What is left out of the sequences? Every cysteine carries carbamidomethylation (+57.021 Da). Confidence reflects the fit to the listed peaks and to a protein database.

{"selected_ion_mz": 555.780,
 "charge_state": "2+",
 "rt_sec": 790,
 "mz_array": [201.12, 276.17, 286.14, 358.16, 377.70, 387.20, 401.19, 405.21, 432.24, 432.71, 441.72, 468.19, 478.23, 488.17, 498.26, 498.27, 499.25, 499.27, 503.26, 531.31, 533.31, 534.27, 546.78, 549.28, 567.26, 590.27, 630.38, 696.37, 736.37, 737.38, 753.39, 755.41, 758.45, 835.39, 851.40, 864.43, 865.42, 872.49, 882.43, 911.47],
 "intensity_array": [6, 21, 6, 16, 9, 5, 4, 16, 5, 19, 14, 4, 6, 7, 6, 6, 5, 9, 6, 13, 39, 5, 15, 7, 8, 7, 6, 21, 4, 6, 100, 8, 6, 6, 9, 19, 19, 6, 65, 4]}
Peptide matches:
1. DLEGYKETR (0.99)
Chemical formula: C47H75N13O18 | Monoisotopic mass: 1109.5353 Da | Matched intensity: 73% | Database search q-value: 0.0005 | Residues whose order the peaks leave open: T8-R9
Assignments:
- 276.17: y(2)
- 405.21: y(3)
- 533.31: y(4)
- 696.37: y(5)
- 753.39: y(6)
- 882.43: y(7)
- 441.72: y(7)(2+)
- 498.26: y(8)(2+)
- 358.16: b(3)
- 835.39: b(7)
- 387.20: y(3)-H2O
- 736.37: y(6)-NH3
- 864.43: y(7)-H2O
- 865.42: y(7)-NH3
- 432.71: y(7)-H2O(2+)
- 201.12: a(2)
- 546.78: precursor-H2O(2+)
- 478.23: EGYK internal

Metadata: Material from Adineta vaga was analysed. Protein digestion was performed with trypsin. Instrument = timsTOF Pro.